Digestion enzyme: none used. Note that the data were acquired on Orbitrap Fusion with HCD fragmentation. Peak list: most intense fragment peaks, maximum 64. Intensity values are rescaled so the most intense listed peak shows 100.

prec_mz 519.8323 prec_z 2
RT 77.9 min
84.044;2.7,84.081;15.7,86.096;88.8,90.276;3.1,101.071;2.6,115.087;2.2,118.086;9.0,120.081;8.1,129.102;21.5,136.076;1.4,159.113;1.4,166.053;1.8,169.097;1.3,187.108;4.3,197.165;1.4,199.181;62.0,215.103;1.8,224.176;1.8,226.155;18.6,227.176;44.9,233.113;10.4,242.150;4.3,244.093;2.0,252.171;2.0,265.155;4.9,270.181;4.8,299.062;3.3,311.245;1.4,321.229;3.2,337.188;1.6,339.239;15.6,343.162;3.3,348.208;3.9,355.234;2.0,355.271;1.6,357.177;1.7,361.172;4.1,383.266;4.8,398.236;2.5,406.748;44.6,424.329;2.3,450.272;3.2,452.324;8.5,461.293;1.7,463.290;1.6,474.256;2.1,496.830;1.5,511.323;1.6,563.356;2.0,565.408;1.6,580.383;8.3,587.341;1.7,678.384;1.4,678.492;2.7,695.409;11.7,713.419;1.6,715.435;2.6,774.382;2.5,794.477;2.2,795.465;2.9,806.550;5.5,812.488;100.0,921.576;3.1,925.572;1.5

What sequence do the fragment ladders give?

Neutral precursor mass: 1037.650 Da, from m/z 519.8323 at charge 2+.

y series read C-terminus first; origin at water plus a proton (19.018):
y1 118.086: +99.068 = V
y2 233.113: +115.027 = D
y3 361.172: +128.059 = Q
y4 474.256: +113.084 = L/I
y5 587.341: +113.085 = L/I
y6 715.435: +128.094 = K
y7 812.488: +97.053 = P
y8 925.572: +113.084 = L/I
MH+ minus the last y ion: 113.09 = L/I

b series, reading in from the N-terminus, initial value a proton (1.007):
b2 227.176: +226.169 = a mass that would fit L/I + L/I
b4 452.324: +225.148 = a mass that would fit K + P
b5 565.408: +113.084 = L/I
b6 678.492: +113.084 = L/I
b7 806.550: +128.058 = Q
b8 921.576: +115.026 = D
Difference between MH+ less water and the last b ion: 99.07 = V

With a calculated mass of 1037.648 Da, ILPKILQDV is the matched peptide. The mass differences alone cannot distinguish L from I.

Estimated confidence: 0.99
What each peak is: {"imm Q-NH3": 84.044, "imm K-NH3": 84.081, "imm L/I": 86.096, "imm Q": 101.071, "y1+": 118.086, "a2+": 199.181, "y2-H2O+": 215.103, "int. PK": 226.155, "b2+": 227.176, "y2+": 233.113, "int. LQ": 242.150, "int. QD": 244.093, "int. LPK": 339.239, "y3-H2O+": 343.162, "int. ILQ": 355.234, "int. KIL": 355.271, "int. LQD": 357.177, "y3+": 361.172, "y7-NH3++": 398.236, "y7++": 406.748, "a4+": 424.329, "b4+": 452.324, "b8++": 461.293, "y8++": 463.290, "y4+": 474.256, "parent-NH3++": 511.323, "b5+": 565.408, "int. PKILQ": 580.383, "y5+": 587.341, "b6+": 678.492, "int. PKILQD": 695.409, "y6+": 715.435, "y7-H2O+": 794.477, "y7-NH3+": 795.465, "b7+": 806.550, "y7+": 812.488, "b8+": 921.576, "y8+": 925.572}